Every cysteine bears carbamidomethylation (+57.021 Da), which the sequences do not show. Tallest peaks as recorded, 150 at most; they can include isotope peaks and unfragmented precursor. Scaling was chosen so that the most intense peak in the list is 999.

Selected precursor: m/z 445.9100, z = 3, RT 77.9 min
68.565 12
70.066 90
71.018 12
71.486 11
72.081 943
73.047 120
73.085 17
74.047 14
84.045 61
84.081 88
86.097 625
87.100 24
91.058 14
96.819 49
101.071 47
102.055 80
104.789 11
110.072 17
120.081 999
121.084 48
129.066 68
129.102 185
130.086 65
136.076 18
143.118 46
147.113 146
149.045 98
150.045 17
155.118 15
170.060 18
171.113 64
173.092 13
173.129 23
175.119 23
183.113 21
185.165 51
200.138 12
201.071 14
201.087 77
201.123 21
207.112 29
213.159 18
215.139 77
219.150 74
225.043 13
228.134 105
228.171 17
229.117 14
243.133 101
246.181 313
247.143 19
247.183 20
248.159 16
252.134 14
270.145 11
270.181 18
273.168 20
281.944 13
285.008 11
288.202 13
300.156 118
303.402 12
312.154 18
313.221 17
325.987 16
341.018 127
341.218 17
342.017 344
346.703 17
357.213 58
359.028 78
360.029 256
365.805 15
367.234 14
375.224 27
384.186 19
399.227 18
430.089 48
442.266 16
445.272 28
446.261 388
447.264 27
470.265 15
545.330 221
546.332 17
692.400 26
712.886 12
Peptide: AGVLESSFVAEVK
Chance of being right: 0.99
PTMs: none | Chemical formula: C60H98N14O20 | Calculated mass: 1334.7082 Da | Precursor error: -0.0 ppm | Cleavages seen: 9 of 12 | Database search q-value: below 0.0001 | Organism: Escherichia coli
Peak annotations: 72.08 (V immonium) | 73.09 (V immonium iso1) | 84.05 (E-H2O immonium) | 84.08 (K-NH3 immonium) | 86.10 (L/I immonium) | 87.10 (L/I immonium iso1) | 101.07 (a2+) | 102.06 (E immonium) | 120.08 (F immonium) | 121.08 (F immonium iso1) | 129.07 (b2+) | 129.10 (y1-H2O+) | 130.09 (y1-NH3+) | 143.12 (VA-CO internal) | 147.11 (y1+) | 171.11 (VA internal) | 173.09 (AE-CO internal) | 185.17 (VL-CO internal) | 200.14 (a3+) | 201.09 (AE internal) | 201.12 (EV-CO internal) | 213.16 (VL internal) | 215.14 (LE-CO internal) | 219.15 (FV-CO internal) | 228.13 (b3+) | 228.17 (y2-H2O+) | 229.12 (EV internal) | 243.13 (LE internal) | 246.18 (y2+) | 247.14 (FV internal) | 247.18 (y2+ iso1) | 270.18 (GVL internal) | 273.17 (y5++) | 300.16 (VAE internal) | 313.22 (a4+) | 341.22 (b4+) | 346.70 (y6++) | 357.21 (y3-H2O+) | 375.22 (y3+) | 399.23 (GVLE internal) | 442.27 (a5+) | 470.27 (b5+) | 545.33 (y5+) | 546.33 (y5+ iso1) | 692.40 (y6+)

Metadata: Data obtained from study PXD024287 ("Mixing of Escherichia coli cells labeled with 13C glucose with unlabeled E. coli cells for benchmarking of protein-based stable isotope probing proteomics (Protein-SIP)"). Organism(s): Escherichia coli. Recorded for this sample: strain: K-12; material: cell pellet; medium: M9 minimal medium with glucose. enzyme=trypsin. Acquisition: HCD on Q Exactive Plus.